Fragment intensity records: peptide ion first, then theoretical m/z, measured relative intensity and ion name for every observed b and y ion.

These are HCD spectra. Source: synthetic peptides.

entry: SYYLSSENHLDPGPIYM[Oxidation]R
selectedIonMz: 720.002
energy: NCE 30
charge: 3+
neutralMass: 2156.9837
peaks:
- [175.1190, 6.98, "y1"]
- [251.1026, 70.95, "b2"]
- [322.1544, 2.11, "y2"]
- [348.1809, 9.49, "y5++"]
- [414.1660, 42.90, "b3"]
- [425.2180, 13.85, "y7++"]
- [485.2177, 7.68, "y3"]
- [598.3018, 2.15, "y4"]
- [607.8030, 9.72, "y10++"]
- [664.8244, 6.09, "y11++"]
- [695.3545, 8.98, "y5"]
- [729.3457, 4.76, "y12++"]
- [752.3760, 8.01, "y6"]
- [772.8618, 17.04, "y13++"]
- [816.3777, 69.34, "y14++"]
- [849.4287, 100.00, "y7"]
- [872.9198, 54.25, "y15++"]
- [954.4515, 54.39, "y16++"]
- [964.4557, 17.48, "y8"]
- [1077.5398, 9.78, "y9"]
- [1214.5986, 2.09, "y10"]
- [1309.5696, 6.26, "b11"]

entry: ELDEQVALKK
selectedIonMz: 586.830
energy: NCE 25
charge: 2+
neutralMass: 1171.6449
peaks:
- [147.1128, 40.94, "y1"]
- [243.1339, 35.86, "b2"]
- [275.2078, 40.23, "y2"]
- [343.7316, 2.59, "y6++"]
- [358.1609, 10.39, "b3"]
- [388.2918, 22.73, "y3"]
- [408.2529, 20.97, "y7++"]
- [459.3289, 47.56, "y4"]
- [465.7664, 63.43, "y8++"]
- [487.2035, 6.12, "b4"]
- [522.3084, 45.02, "y9++"]
- [558.3973, 35.35, "y5"]
- [615.2620, 8.34, "b5"]
- [686.4559, 34.25, "y6"]
- [714.3304, 9.79, "b6"]
- [785.3676, 12.83, "b7"]
- [815.4985, 33.18, "y7"]
- [898.4517, 12.66, "b8"]
- [930.5255, 100.00, "y8"]
- [1026.5466, 5.11, "b9"]
- [1043.6095, 2.14, "y9"]

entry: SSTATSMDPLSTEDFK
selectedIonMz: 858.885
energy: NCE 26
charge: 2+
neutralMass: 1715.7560
peaks:
- [147.1128, 4.33, "y1"]
- [175.0713, 2.83, "b2"]
- [276.1190, 6.58, "b3"]
- [294.1812, 11.22, "y2"]
- [347.1561, 10.45, "b4"]
- [409.2082, 6.72, "y3"]
- [448.2038, 13.22, "b5"]
- [468.7373, 0.70, "y8++"]
- [535.2358, 5.15, "b6"]
- [538.2507, 7.01, "y4"]
- [639.2985, 11.78, "y5"]
- [666.2763, 3.09, "b7"]
- [685.8109, 3.45, "y12++"]
- [721.3294, 3.06, "y13++"]
- [726.3304, 20.90, "y6"]
- [771.8533, 2.83, "y14++"]
- [781.3033, 11.21, "b8"]
- [839.4146, 3.66, "y7"]
- [936.4673, 100.00, "y8"]
- [991.4401, 3.34, "b10"]
- [1051.4943, 61.33, "y9"]
- [1078.4722, 0.86, "b11"]
- [1179.5198, 0.87, "b12"]
- [1182.5347, 40.16, "y10"]
- [1269.5668, 59.96, "y11"]
- [1370.6144, 39.38, "y12"]
- [1441.6515, 8.08, "y13"]

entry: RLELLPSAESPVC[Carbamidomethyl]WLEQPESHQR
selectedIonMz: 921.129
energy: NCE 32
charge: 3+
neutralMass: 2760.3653
peaks:
- [175.1190, 6.81, "y1"]
- [303.1775, 8.66, "y2"]
- [377.1855, 13.60, "y6++"]
- [399.2350, 5.15, "b3"]
- [440.2365, 8.42, "y3"]
- [505.2875, 1.96, "b9++"]
- [512.3191, 8.59, "b4"]
- [527.2685, 23.86, "y4"]
- [548.8035, 5.75, "b10++"]
- [562.2782, 2.32, "y9++"]
- [597.3299, 2.70, "b11++"]
- [625.4032, 58.98, "b5"]
- [646.8641, 6.08, "b12++"]
- [655.3178, 3.63, "y10++"]
- [656.3110, 9.17, "y5"]
- [726.8794, 4.24, "b13++"]
- [735.3331, 8.07, "y11++"]
- [753.3638, 100.00, "y6"]
- [809.4880, 5.61, "b7"]
- [819.9191, 5.21, "b14++"]
- [833.3937, 4.82, "y13++"]
- [876.4611, 2.69, "b15++"]
- [880.5251, 11.36, "b8"]
- [881.4224, 26.49, "y7"]
- [1009.5677, 27.20, "b9"]
- [1010.4650, 52.44, "y8"]
- [1068.9919, 2.19, "y18++"]
- [1096.5997, 48.49, "b10"]
- [1123.5491, 30.81, "y9"]
- [1125.5341, 3.65, "y19++"]
- [1292.7208, 22.72, "b12"]
- [1309.6284, 19.82, "y10"]
- [1452.7516, 16.80, "b13"]
- [1469.6591, 18.74, "y11"]
- [1568.7274, 3.40, "y12"]
- [1638.8308, 1.77, "b14"]
- [1665.7802, 3.64, "y13"]
- [1752.8123, 2.23, "y14"]
- [1880.9575, 3.85, "b16"]

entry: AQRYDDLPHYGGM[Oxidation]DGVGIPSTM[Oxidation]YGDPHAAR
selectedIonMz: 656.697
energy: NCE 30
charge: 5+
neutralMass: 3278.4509
peaks:
- [175.1190, 4.63, "y1"]
- [227.6297, 5.18, "y4++"]
- [246.1561, 4.15, "y2"]
- [276.1561, 38.18, "y5++"]
- [317.1932, 9.46, "y3"]
- [356.2041, 0.90, "b3"]
- [375.1643, 0.79, "b6++"]
- [431.7063, 1.45, "b7++"]
- [440.1997, 20.74, "y12+++"]
- [443.7119, 1.58, "y8++"]
- [454.2521, 4.73, "y4"]
- [507.5577, 3.58, "b13+++"]
- [517.2296, 2.66, "y9++"]
- [545.9001, 8.98, "b14+++"]
- [548.7621, 5.91, "b9++"]
- [551.3049, 57.28, "y5"]
- [564.9072, 6.19, "b15+++"]
- [567.7535, 8.36, "y10++"]
- [611.2695, 7.72, "y11++"]
- [616.9372, 2.51, "b17+++"]
- [630.2938, 4.11, "b10++"]
- [634.2944, 4.31, "b5"]
- [658.8046, 1.83, "b11++"]
- [659.7959, 100.00, "y12++"]
- [666.3318, 2.79, "y6"]
- [687.3153, 14.21, "b12++"]
- [716.3379, 1.50, "y13++"]
- [723.3533, 12.18, "y7"]
- [744.8486, 2.41, "y14++"]
- [749.3213, 16.76, "b6"]
- [760.8330, 10.70, "b13++"]
- [794.3828, 0.95, "y15++"]
- [818.3464, 9.45, "b14++"]
- [846.8572, 42.36, "b15++"]
- [862.4053, 13.81, "b7"]
- [886.4166, 11.50, "y8"]
- [896.3914, 15.91, "b16++"]
- [924.9021, 51.61, "b17++"]
- [959.4581, 2.22, "b8"]
- [981.4442, 5.30, "b18++"]
- [982.4355, 3.11, "y19++"]
- [1033.4520, 2.60, "y9"]
- [1096.5171, 4.45, "b9"]
- [1134.4996, 2.89, "y10"]
- [1221.5317, 2.71, "y11"]
- [1259.5803, 2.73, "b10"]

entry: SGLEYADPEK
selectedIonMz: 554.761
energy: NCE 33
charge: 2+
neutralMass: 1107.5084
peaks:
- [145.0608, 12.71, "b2"]
- [147.1128, 18.46, "y1"]
- [258.1448, 33.52, "b3"]
- [276.1554, 4.99, "y2"]
- [373.2082, 100.00, "y3"]
- [387.1874, 11.29, "b4"]
- [482.7347, 2.30, "y8++"]
- [488.2351, 17.21, "y4"]
- [550.2507, 2.39, "b5"]
- [559.2722, 29.57, "y5"]
- [722.3356, 68.65, "y6"]
- [833.3676, 11.71, "b8"]
- [851.3781, 48.71, "y7"]
- [964.4622, 4.98, "y8"]
- [1021.4836, 4.33, "y9"]

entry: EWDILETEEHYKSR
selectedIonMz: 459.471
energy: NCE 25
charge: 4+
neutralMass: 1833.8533
peaks:
- [175.1190, 1.56, "y1"]
- [262.1510, 1.13, "y2"]
- [345.6877, 4.21, "y5++"]
- [350.5052, 7.25, "y8+++"]
- [390.2459, 1.88, "y3"]
- [393.5194, 1.69, "y9+++"]
- [410.2090, 6.69, "y6++"]
- [431.1561, 16.74, "b3"]
- [431.2141, 6.01, "y10+++"]
- [474.7303, 15.97, "y7++"]
- [525.2438, 100.00, "b12+++"]
- [525.2542, 100.00, "y8++"]
- [544.2402, 21.66, "b4"]
- [553.3093, 5.29, "y4"]
- [589.7755, 88.77, "y9++"]
- [646.3175, 20.98, "y10++"]
- [657.3243, 7.06, "b5"]
- [690.3682, 4.31, "y5"]
- [819.4108, 2.17, "y6"]

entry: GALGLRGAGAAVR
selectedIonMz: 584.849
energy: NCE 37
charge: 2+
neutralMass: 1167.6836
peaks:
- [129.0659, 7.89, "b2"]
- [175.1190, 100.00, "y1"]
- [242.1499, 11.58, "b3"]
- [274.1874, 3.75, "y2"]
- [299.1714, 24.89, "b4"]
- [345.2245, 4.48, "y3"]
- [348.7112, 0.97, "b8++"]
- [379.2250, 3.67, "y8++"]
- [412.2554, 3.86, "b5"]
- [412.7405, 5.04, "b10++"]
- [416.2616, 3.66, "y4"]
- [435.7670, 3.60, "y9++"]
- [448.2591, 2.56, "b11++"]
- [464.2778, 5.79, "y10++"]
- [473.2831, 16.15, "y5"]
- [497.7932, 0.94, "b12++"]
- [520.8198, 4.67, "y11++"]
- [544.3202, 12.16, "y6"]
- [556.3384, 2.65, "y12++"]
- [568.3566, 14.03, "b6"]
- [601.3416, 80.62, "y7"]
- [625.3780, 2.40, "b7"]
- [696.4152, 5.51, "b8"]
- [753.4366, 9.16, "b9"]
- [824.4737, 24.95, "b10"]
- [895.5108, 66.94, "b11"]
- [927.5483, 0.87, "y10"]
- [994.5792, 29.30, "b12"]

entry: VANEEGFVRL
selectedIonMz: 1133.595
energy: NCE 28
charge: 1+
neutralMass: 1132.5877
peaks:
- [387.2714, 7.61, "y3"]
- [591.3613, 100.00, "y5"]
- [720.4039, 59.28, "y6"]
- [747.3308, 16.78, "b7"]
- [846.3992, 13.65, "b8"]
- [1002.5003, 39.58, "b9"]

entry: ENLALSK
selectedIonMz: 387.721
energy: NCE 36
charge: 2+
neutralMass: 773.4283
peaks:
- [147.1128, 38.26, "y1"]
- [234.1448, 100.00, "y2"]
- [244.0928, 8.50, "b2"]
- [347.2289, 30.57, "y3"]
- [357.1768, 1.09, "b3"]
- [418.2660, 26.20, "y4"]
- [531.3501, 6.38, "y5"]
- [645.3930, 1.11, "y6"]

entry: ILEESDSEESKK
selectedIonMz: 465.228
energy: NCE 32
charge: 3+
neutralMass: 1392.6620
peaks:
- [147.1128, 33.40, "y1"]
- [227.1754, 50.00, "b2"]
- [275.2078, 20.41, "y2"]
- [354.1821, 16.33, "y6++"]
- [362.2398, 35.69, "y3"]
- [411.6956, 9.60, "y7++"]
- [455.2116, 40.75, "y8++"]
- [491.2824, 30.81, "y4"]
- [519.7329, 30.66, "y9++"]
- [584.2542, 41.14, "y10++"]
- [620.3250, 26.42, "y5"]
- [640.7963, 69.09, "y11++"]
- [707.3570, 59.08, "y6"]
- [822.3840, 36.94, "y7"]
- [909.4160, 100.00, "y8"]
- [1038.4586, 67.14, "y9"]